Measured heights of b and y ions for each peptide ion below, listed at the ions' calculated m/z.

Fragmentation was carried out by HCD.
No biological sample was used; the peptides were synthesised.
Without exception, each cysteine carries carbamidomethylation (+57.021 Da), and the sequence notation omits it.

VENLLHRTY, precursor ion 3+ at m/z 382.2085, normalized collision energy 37
182.081 6 y1
229.118 7 b2
283.129 4 y2
288.648 25 y4^2
343.161 4 b3
345.190 7 y5^2
401.732 2 y6^2
439.230 38 y3
576.289 100 y4
689.373 57 y5
802.457 15 y6
916.500 3 y7

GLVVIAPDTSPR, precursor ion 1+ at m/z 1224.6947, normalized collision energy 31
175.119 4 y1
270.181 12 b3
272.172 15 y2
359.204 8 y3
369.250 12 b4
460.251 100 y4
482.334 8 b5
553.371 6 b6
672.331 8 y6
743.368 6 y7

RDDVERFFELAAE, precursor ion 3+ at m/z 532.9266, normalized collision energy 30
148.060 38 y1
219.098 22 y2
272.135 2 b2
386.191 1 b6^2
387.162 4 b3
459.725 2 b7^2
597.781 35 b9^2
654.323 49 b10^2
689.841 100 b11^2
725.360 44 b12^2

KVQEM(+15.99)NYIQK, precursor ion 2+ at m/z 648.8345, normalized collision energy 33
147.113 83 y1
228.171 31 b2
275.171 100 y2
316.657 7 b5^2
356.229 31 b3
373.679 14 b6^2
388.255 41 y3
455.210 21 b7^2
485.272 17 b4
551.319 21 y4
632.307 17 b5
665.362 17 y5
746.350 55 b6
812.397 14 y6
909.413 41 b7
941.440 21 y7
1022.498 34 b8
1069.498 28 y8
1150.556 7 b9
1168.567 17 y9

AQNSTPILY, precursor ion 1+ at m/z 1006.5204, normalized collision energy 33
182.081 4 y1
200.103 46 b2
295.165 62 y2
314.146 35 b3
401.178 7 b4
408.249 5 y3
502.226 11 b5
505.302 100 y4
599.278 4 b6
606.350 10 y5
712.362 6 b7
807.425 4 y7
825.446 5 b8

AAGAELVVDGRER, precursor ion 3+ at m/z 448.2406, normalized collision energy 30
143.081 14 b2
175.119 4 y1
200.103 8 b3
259.146 12 y4^2
271.140 1 b4
316.659 2 y5^2
366.193 4 y6^2
415.728 12 y7^2
472.270 21 y8^2
517.284 7 y4
536.791 24 y9^2
572.309 12 y10^2
600.820 100 y11^2
632.311 2 y5
636.339 24 y12^2
731.379 2 y6
830.448 1 y7